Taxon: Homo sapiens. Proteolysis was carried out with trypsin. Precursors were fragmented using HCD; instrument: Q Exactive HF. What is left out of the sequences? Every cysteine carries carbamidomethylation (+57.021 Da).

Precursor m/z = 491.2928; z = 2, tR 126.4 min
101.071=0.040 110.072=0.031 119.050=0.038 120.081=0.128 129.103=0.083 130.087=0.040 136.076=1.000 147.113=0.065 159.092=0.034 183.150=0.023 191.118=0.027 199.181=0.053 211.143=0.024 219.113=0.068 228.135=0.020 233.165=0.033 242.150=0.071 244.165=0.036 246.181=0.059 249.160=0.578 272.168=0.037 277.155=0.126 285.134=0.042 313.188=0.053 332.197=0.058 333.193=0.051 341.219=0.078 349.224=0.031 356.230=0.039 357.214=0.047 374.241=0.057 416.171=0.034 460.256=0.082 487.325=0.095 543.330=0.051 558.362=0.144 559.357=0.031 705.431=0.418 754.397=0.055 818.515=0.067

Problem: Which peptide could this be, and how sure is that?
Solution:
- YLFALQVK (prob. 0.99)

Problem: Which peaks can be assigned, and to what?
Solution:
136.076  imm. Y
249.160  a_2+
705.431  y_6+
558.362  y_5+
120.081  imm. F
277.155  b_2+
487.325  y_4+
129.103  y_1-H2O+
460.256  FALQ internal
341.219  LQV internal
242.150  LQ internal
219.113  FA internal
818.515  y_7+
147.113  y_1+
246.181  y_2+
332.197  LFA internal
374.241  y_3+
313.188  ALQ internal
357.214  y_3-NH3+
130.087  y_1-NH3+
101.071  imm. Q
356.230  y_3-H2O+
244.165  y_4++
191.118  FA-CO internal
228.135  QV internal

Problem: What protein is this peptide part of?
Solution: FERM, ARHGEF and pleckstrin domain-containing protein 1 (FARP1, Q9Y4F1), residues 134 to 141.

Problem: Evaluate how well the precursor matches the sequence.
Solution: The mass error is +1.6 ppm, as the calculated m/z is 491.2920.